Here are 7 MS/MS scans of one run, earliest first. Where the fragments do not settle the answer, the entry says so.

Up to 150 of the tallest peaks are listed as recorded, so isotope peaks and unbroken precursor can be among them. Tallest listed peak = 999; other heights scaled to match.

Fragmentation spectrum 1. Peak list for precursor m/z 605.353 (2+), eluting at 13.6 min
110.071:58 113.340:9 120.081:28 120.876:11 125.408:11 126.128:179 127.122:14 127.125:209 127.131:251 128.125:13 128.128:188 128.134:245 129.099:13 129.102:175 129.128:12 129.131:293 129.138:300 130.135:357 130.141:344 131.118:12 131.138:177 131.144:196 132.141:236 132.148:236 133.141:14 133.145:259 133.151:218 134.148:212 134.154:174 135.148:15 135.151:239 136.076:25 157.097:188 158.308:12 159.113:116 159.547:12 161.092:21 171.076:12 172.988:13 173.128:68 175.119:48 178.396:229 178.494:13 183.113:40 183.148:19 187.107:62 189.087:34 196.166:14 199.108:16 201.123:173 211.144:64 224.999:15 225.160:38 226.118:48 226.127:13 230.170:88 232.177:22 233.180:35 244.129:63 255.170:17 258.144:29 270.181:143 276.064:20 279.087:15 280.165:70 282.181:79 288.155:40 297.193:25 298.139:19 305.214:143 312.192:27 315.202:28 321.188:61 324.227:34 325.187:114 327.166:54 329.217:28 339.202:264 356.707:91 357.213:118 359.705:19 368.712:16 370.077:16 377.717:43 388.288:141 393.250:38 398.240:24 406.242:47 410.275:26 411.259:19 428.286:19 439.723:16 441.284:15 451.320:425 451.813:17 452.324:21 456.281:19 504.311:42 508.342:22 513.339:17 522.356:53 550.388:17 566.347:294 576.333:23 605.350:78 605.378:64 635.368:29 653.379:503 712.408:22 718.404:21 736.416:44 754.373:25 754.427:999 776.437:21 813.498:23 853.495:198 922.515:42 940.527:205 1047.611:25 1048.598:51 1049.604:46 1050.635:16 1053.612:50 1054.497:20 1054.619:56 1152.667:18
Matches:
1. GVLSVTSDK[+304.2071], probability 99%
Identified fragments: 754.427 y4, 653.379 y3, 451.320 y1, 130.135 reporter ion, 130.141 reporter ion, 129.138 reporter ion, 566.347 y2, 129.131 reporter ion, 339.202 b4-H2O, 133.145 reporter ion, 127.131 reporter ion, 128.134 reporter ion, 135.151 reporter ion, 132.148 reporter ion, 132.141 reporter ion, 133.151 reporter ion, 134.148 reporter ion, 127.125 reporter ion, 940.527 y6, 853.495 y5, 131.144 reporter ion, 128.128 reporter ion, 157.097 b2, 126.128 reporter ion, 131.138 reporter ion, 134.154 reporter ion, 201.123 LS internal, 305.214 intact tag, 270.181 b3, 357.213 b4, 159.113 SV-CO internal, 605.350 parent++, 173.128 LS-CO internal, 187.107 SV internal, 1054.619 y7 M+1, 1053.612 y7, 736.416 y4-H2O, 377.717 y4++, 922.515 y6-H2O, 183.113 LS-H2O internal, 288.155 SVT internal, 189.087 TS internal, 635.368 y3-H2O, 329.217 a4, 161.092 TS-CO internal, 452.324 y1 M+1, 428.286 a5, 456.281 b5, 368.712 y4-H2O++, 135.148 reporter ion, 133.141 reporter ion, 127.122 reporter ion, 128.125 reporter ion, 171.076 TS-H2O internal, 129.128 reporter ion

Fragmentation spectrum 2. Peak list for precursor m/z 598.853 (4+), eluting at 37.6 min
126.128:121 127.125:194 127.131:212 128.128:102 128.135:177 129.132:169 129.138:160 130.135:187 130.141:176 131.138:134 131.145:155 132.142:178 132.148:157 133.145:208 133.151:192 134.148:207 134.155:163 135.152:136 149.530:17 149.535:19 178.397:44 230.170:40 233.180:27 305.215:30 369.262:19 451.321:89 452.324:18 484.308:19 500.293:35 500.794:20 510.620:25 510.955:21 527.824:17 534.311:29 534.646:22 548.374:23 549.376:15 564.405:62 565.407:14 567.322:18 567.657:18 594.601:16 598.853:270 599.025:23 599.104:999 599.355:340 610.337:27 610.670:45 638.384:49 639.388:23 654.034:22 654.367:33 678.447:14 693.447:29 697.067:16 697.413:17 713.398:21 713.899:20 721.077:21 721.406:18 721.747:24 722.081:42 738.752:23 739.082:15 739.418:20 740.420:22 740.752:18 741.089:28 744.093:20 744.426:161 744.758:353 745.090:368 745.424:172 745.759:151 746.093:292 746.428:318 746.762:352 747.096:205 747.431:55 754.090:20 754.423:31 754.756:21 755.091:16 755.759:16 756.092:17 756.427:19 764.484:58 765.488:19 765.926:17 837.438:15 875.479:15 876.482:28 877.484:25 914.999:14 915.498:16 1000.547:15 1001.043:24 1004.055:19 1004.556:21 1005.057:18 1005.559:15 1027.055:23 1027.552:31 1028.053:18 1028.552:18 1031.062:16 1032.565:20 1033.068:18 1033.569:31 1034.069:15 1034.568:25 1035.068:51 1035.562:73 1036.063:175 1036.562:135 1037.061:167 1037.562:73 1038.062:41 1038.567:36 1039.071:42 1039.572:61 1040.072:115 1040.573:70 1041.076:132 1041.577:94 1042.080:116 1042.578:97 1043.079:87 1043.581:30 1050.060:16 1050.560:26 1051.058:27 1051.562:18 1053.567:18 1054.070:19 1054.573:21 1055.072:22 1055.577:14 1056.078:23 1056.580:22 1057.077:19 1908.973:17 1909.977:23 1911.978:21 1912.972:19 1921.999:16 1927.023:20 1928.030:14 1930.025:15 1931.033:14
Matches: not identified

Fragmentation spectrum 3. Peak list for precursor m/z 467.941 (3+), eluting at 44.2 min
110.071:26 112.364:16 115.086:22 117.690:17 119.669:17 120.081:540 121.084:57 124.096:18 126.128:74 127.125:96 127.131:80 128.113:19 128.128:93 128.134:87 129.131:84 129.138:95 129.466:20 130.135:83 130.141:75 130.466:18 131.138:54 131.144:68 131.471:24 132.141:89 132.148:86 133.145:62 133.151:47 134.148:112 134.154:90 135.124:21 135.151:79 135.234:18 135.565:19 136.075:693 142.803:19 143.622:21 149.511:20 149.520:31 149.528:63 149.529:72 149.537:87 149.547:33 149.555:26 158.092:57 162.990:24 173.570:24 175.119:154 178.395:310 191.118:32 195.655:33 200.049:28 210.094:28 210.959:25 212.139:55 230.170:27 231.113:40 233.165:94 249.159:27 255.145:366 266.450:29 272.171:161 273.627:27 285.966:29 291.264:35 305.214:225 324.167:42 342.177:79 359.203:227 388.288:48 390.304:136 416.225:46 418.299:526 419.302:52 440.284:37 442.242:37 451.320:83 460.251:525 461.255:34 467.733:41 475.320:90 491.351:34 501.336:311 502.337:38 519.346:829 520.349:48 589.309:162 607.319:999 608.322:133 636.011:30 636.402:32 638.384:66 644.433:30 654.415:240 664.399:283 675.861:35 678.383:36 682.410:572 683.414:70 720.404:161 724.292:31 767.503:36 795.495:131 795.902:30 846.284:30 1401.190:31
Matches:
1. [+304.2071]-ITYIFTSPR, probability 99%
Identified fragments: 607.319 y5, 519.346 b2, 136.075 imm Y, 682.410 b3, 120.081 imm F, 418.299 b1, 460.251 y4, 255.145 y2-NH3, 501.336 b2-H2O, 664.399 b3-H2O, 654.415 a3, 359.203 y3, 305.214 intact tag, 589.309 y5-H2O, 720.404 y6, 272.171 y2, 175.119 y1, 390.304 a1, 608.322 y5 M+1, 795.495 b4, 134.148 reporter ion, 127.125 reporter ion, 129.138 reporter ion, 128.128 reporter ion, 134.154 reporter ion, 132.141 reporter ion, 128.134 reporter ion, 132.148 reporter ion, 129.131 reporter ion, 130.135 reporter ion, 127.131 reporter ion, 135.151 reporter ion, 342.177 y3-NH3, 130.141 reporter ion, 126.128 reporter ion, 683.414 b3 M+1, 131.144 reporter ion, 133.145 reporter ion, 158.092 y1-NH3, 121.084 imm F M+1, 131.138 reporter ion, 419.302 b1 M+1, 520.349 b2 M+1, 133.151 reporter ion, 502.337 b2-H2O M+1, 442.242 y7++, 767.503 a4, 461.255 y4 M+1, 491.351 a2

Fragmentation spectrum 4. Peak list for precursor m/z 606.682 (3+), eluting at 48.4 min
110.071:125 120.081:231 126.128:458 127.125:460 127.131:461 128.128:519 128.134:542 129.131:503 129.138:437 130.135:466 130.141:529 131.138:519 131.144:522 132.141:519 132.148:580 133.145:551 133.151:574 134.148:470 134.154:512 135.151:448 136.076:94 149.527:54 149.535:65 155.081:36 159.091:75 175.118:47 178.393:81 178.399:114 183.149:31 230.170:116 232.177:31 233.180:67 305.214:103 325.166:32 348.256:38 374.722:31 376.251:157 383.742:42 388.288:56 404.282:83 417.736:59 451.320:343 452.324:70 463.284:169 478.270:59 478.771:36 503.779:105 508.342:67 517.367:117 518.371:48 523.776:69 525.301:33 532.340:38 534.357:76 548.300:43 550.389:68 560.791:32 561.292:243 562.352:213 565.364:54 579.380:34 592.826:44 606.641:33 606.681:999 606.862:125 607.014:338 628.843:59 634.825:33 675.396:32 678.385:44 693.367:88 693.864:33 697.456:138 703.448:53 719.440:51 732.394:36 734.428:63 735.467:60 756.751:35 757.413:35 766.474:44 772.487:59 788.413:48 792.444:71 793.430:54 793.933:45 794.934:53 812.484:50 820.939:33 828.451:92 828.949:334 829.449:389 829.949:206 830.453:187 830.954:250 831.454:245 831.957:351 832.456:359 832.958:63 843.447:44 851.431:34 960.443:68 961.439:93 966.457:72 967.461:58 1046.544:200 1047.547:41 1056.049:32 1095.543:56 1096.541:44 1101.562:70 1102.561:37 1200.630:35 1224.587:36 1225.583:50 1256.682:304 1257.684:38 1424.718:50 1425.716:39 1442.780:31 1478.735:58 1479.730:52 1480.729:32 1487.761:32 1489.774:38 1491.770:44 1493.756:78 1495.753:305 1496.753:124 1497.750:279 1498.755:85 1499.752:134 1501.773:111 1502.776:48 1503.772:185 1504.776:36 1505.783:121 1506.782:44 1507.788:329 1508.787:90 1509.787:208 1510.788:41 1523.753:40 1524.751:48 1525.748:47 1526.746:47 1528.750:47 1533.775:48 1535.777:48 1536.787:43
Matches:
1. [+304.2071]-ASVPIPDDFVK[+304.2071] + a sodium ion in place of a proton (+21.982 Da) (site open), probability 90%
Identified fragments: 606.681 parent+++, 132.148 reporter ion, 133.151 reporter ion, 133.145 reporter ion, 128.134 reporter ion, 130.141 reporter ion, 131.144 reporter ion, 128.128 reporter ion, 131.138 reporter ion, 132.141 reporter ion, 134.154 reporter ion, 129.131 reporter ion, 134.148 reporter ion, 130.135 reporter ion, 127.131 reporter ion, 127.125 reporter ion, 126.128 reporter ion, 135.151 reporter ion, 129.138 reporter ion, 451.320 y1, 607.014 parent+++ M+1, 1256.682 y8, 120.081 imm F, 562.352 b3, 1046.544 y6, 463.284 b2, 376.251 b1, 697.456 y3, 305.214 intact tag, 534.357 a3, 452.324 y1 M+1, 523.776 y6++, 550.389 y2, 417.736 y4++, 772.487 b5, 628.843 y8++, 678.385 y9++, 1047.547 y6 M+1, 348.256 a1, 1257.684 y8 M+1, 1442.780 y10

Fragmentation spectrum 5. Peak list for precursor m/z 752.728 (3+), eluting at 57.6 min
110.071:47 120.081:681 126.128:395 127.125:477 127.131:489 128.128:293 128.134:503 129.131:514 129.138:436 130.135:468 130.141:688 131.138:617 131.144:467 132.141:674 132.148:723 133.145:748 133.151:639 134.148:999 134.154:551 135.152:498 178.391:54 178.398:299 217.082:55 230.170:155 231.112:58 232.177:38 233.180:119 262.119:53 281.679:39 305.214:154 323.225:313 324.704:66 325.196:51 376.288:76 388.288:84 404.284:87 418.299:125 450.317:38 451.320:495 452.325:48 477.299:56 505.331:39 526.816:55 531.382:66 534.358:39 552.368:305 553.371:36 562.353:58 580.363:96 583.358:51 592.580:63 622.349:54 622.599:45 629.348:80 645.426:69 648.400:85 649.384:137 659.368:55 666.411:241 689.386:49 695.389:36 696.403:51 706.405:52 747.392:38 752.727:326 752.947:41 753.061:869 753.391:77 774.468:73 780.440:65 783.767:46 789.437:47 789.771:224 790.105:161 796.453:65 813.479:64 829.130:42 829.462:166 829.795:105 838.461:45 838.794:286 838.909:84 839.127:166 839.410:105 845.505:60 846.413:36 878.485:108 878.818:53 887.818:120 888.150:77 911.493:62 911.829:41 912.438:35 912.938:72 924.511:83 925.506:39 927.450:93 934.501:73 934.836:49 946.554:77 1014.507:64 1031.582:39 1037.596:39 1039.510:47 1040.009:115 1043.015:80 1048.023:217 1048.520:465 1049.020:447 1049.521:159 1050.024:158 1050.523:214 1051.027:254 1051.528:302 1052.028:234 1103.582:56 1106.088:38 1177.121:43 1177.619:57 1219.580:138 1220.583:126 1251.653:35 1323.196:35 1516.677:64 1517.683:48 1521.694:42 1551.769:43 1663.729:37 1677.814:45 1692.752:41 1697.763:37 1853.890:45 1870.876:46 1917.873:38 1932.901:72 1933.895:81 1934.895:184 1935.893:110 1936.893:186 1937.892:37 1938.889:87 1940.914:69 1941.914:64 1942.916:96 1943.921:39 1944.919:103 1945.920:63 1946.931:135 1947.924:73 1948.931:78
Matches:
1. [+304.2071]-VTNSFALPFEEDEK[+304.2071] and a sodium ion in place of a proton (+21.982 Da), position not fixed by the fragments, probability 90%
Identified fragments: 134.148 reporter ion, 133.145 reporter ion, 132.148 reporter ion, 130.141 reporter ion, 120.081 imm F, 132.141 reporter ion, 133.151 reporter ion, 131.138 reporter ion, 134.154 reporter ion, 129.131 reporter ion, 128.134 reporter ion, 135.152 reporter ion, 451.320 y1, 127.131 reporter ion, 127.125 reporter ion, 130.135 reporter ion, 131.144 reporter ion, 129.138 reporter ion, 126.128 reporter ion, 752.727 parent+++, 128.128 reporter ion, 305.214 intact tag, 1219.580 y7, 1220.583 y7 M+1, 580.363 y2, 404.284 b1, 924.511 b6, 376.288 a1, 562.353 y2-H2O, 706.405 b4, 689.386 b4-NH3, 452.325 y1 M+1, 505.331 b2, 281.679 y2-H2O++, 1037.596 b7, 695.389 y3, 846.413 y4

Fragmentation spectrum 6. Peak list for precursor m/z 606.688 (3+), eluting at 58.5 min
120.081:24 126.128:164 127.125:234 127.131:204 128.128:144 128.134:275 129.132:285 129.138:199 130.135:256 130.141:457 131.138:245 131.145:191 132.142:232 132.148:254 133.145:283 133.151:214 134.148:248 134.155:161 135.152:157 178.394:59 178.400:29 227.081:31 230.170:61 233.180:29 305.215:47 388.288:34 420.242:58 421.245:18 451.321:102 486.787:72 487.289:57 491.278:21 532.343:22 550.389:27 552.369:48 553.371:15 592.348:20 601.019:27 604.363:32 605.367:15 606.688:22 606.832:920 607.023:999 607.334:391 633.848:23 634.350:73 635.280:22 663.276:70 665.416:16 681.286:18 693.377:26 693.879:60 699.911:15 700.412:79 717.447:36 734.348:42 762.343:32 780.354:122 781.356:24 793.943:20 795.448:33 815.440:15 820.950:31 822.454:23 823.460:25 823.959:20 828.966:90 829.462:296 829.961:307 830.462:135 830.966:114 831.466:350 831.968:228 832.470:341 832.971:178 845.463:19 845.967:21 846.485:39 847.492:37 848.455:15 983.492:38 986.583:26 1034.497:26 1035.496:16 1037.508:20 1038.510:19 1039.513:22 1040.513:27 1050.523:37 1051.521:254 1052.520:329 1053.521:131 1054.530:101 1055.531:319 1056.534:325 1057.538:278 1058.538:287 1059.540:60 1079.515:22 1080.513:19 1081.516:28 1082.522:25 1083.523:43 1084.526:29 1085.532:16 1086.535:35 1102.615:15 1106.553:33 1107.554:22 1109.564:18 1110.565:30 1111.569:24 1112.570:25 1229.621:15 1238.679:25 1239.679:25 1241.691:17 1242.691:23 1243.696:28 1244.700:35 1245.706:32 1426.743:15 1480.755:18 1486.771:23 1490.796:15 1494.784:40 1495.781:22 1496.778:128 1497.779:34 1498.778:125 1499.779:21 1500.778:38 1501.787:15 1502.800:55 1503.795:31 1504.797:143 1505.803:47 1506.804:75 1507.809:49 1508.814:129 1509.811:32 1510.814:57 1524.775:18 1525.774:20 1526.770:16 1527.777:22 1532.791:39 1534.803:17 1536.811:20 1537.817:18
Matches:
1. [+304.2071]-DALIELGLDTK[+304.2071] with a sodium ion in place of a proton (+21.982 Da) (unlocalised), probability 40%
2. other, probability 60%
Identified fragments: 130.141 reporter ion, 129.132 reporter ion, 133.145 reporter ion, 128.134 reporter ion, 130.135 reporter ion, 132.148 reporter ion, 134.148 reporter ion, 131.138 reporter ion, 127.125 reporter ion, 132.142 reporter ion, 133.151 reporter ion, 127.131 reporter ion, 129.138 reporter ion, 131.145 reporter ion, 126.128 reporter ion, 134.155 reporter ion, 135.152 reporter ion, 128.128 reporter ion, 451.321 y1, 486.787 y6++, 420.242 b1, 487.289 y6++ M+1, 552.369 y2, 305.215 intact tag, 846.485 b5, 847.492 b5 M+1, 717.447 b4, 604.363 b3, 601.019 parent-NH3+++, 606.688 parent+++, 491.278 b2, 421.245 b1 M+1, 605.367 b3 M+1, 553.371 y2 M+1, 699.911 y10++

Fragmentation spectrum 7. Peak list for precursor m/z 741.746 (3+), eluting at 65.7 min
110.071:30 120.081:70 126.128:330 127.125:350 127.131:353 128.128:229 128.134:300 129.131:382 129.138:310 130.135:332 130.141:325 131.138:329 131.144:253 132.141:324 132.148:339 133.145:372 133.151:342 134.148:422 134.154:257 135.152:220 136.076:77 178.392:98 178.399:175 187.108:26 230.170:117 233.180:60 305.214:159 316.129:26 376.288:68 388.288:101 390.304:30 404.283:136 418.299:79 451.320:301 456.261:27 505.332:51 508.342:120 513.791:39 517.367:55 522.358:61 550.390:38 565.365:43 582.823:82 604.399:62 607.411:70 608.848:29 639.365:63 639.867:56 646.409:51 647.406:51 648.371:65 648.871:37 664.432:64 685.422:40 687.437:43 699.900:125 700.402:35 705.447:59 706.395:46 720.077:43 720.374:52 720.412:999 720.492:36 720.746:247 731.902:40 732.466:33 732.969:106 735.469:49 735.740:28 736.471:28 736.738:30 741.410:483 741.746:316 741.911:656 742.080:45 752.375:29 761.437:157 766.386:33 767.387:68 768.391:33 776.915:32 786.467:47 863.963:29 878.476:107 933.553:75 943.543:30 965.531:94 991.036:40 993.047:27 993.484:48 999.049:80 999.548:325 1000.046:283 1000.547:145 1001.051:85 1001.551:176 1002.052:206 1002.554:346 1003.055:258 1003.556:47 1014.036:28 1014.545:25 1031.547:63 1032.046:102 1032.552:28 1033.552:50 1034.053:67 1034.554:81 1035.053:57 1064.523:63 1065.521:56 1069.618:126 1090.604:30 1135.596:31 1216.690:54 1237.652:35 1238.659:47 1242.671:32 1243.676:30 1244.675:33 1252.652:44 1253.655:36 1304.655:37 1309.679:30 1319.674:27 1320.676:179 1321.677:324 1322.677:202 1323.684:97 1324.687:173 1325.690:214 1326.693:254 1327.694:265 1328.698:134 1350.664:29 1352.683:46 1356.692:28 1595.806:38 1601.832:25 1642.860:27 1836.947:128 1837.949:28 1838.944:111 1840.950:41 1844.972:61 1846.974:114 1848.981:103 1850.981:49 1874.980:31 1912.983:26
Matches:
1. [+304.2071]-VLEDM[+15.9949]VFPTEIVGK[+304.2071] plus a sodium ion in place of a proton (+21.982 Da), site not determined, probability 90%
Identified fragments: 720.412 parent-CH4SO+++, 134.148 reporter ion, 129.131 reporter ion, 133.145 reporter ion, 127.131 reporter ion, 127.125 reporter ion, 133.151 reporter ion, 132.148 reporter ion, 130.135 reporter ion, 126.128 reporter ion, 131.138 reporter ion, 130.141 reporter ion, 132.141 reporter ion, 741.746 parent+++, 129.138 reporter ion, 451.320 y1, 128.134 reporter ion, 134.154 reporter ion, 131.144 reporter ion, 720.746 parent-CH4SO+++ M+1, 128.128 reporter ion, 135.152 reporter ion, 305.214 intact tag, 761.437 b4, 404.283 b1, 1069.618 y7, 699.900 y10-CH4SO++, 508.342 y2, 607.411 y3, 120.081 imm F, 376.288 a1, 517.367 b2, 1216.690 y8, 646.409 b3, 742.080 parent+++ M+1, 731.902 y10++, 720.492 y4, 700.402 y10-CH4SO++ M+1, 943.543 b6-CH4SO, 1090.604 b7-CH4SO, 608.848 y8++, 735.740 parent-H2O+++, 1642.860 y12-CH4SO

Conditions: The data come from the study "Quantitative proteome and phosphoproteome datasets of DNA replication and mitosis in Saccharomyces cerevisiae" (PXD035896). The origin of the sample is Saccharomyces cerevisiae. The study profiles proteome and phosphoproteome changes during S-phase progression and mitotic arrest in budding yeast. Triplicate cultures were synchronized in G1 with alpha factor and released into fresh medium (harvested at 30 and 40 min, early and late S-phase) or into nocodazole (harvested at 90 min, mitotic arrest). Samples were multiplexed with TMT isobaric tags. Sample conditions: strain: W303; material: cells; genotype: wild type; medium: YEPD (yeast extract, peptone, glucose); method: TMT isobaric labelling. Enzyme used for proteolysis: trypsin. The fragments were produced by HCD.